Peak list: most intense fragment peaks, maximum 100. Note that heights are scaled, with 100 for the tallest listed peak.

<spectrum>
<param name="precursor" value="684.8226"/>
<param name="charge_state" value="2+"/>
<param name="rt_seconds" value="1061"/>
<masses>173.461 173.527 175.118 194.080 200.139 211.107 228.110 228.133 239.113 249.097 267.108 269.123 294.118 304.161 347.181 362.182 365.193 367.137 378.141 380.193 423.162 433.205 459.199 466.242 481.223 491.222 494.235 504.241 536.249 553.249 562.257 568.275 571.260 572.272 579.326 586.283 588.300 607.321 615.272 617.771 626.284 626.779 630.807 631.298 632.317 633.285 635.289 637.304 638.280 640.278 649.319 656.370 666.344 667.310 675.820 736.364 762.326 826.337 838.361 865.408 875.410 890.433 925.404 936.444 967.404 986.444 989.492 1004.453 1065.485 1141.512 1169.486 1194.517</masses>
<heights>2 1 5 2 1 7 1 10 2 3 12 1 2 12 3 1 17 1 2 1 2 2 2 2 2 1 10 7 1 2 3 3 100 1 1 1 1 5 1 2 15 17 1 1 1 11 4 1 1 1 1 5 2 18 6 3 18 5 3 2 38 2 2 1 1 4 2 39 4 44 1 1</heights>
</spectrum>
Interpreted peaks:
- y1, 175.118
- y2, 304.161
- y3, 433.205
- y4, 504.241
- y5, 633.285
- y6, 762.326
- y7, 875.410
- y8, 1004.453
- y9, 1141.512
- y9^2, 571.260
- y10^2, 635.289
- b2, 228.133
- b3, 365.193
- b4, 494.235
- b5, 607.321
- b6, 736.364
- b7, 865.408
- b8, 936.444
- b9, 1065.485
- b10, 1194.517
- y5-H2O, 615.272
- y8-H2O, 986.444
- y9-H2O^2, 562.257
- y10-H2O^2, 626.284
- y10-NH3^2, 626.779
- b2-NH3, 211.107
- b3-H2O, 347.181
- a2, 200.139
- a4, 466.242
- a5, 579.326
- p-H2O^2, 675.820
- HE-CO internal, 239.113
- HE-H2O internal, 249.097
- HE internal, 267.108
- HEL-H2O internal, 362.182
- HEL internal, 380.193
Rank 1: VQHELEEAEER
Probability correct: 0.99
Other candidates: none
Modifications: none
Chemical formula: C56H89N17O23
Monoisotopic mass: 1367.6317 Da
Mass error: -0.8 ppm
Bonds covered: 10 of 10
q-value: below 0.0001
Observed mass: 1367.631 Da
Order not shown by the fragments: none

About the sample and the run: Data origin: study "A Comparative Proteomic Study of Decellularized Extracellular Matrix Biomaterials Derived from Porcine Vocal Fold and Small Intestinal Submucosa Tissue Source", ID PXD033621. This one is from Sus scrofa. Sample details: material: vocal fold; treatment: native (not decellularized). Proteins were digested with trypsin. Note that the instrument was Orbitrap Fusion.